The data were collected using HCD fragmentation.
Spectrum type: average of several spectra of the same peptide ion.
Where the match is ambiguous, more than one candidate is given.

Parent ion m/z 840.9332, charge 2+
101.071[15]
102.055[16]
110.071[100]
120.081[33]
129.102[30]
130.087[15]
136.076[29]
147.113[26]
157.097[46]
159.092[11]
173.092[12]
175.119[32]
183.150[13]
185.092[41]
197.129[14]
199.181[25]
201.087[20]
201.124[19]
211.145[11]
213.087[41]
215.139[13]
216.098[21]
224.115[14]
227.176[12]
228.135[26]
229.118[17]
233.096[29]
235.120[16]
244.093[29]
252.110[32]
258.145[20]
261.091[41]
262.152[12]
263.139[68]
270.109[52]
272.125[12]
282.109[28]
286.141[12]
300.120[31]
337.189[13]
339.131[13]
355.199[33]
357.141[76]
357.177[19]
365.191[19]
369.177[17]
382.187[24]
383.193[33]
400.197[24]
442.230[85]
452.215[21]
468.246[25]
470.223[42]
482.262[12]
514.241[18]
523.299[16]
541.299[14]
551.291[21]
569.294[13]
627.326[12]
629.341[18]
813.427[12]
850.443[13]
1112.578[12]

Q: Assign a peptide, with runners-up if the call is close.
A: SPDGLVEAVSVINHPF [near certain]

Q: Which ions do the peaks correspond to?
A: 110.071 -> imm. H | 442.230 -> a5 | 357.141 -> b4 | 263.139 -> y2 | 270.109 -> int. PDG | 157.097 -> a2 | 470.223 -> b5 | 185.092 -> b2 | 120.081 -> imm. F | 383.193 -> int. PDGL | 300.120 -> b3 | 282.109 -> b3-18 | 400.197 -> y3 | 382.187 -> y3-18 | 452.215 -> b5-18 | 258.145 -> int. AVS | 365.191 -> int. INH | 514.241 -> y4 | 102.055 -> imm. E | 541.299 -> a6 | 569.294 -> b6 | 339.131 -> b4-18 | 482.262 -> int. PDGLV | 813.427 -> y7 | 286.141 -> int. DGL | 627.326 -> y5 | 1112.578 -> y10 | 272.125 -> a3

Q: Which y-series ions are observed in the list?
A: y2, y3, y4, y5, y7 and y10.

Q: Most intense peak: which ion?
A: The ion at m/z 110.071 is imm. H, corresponding to the immonium ion of histidine.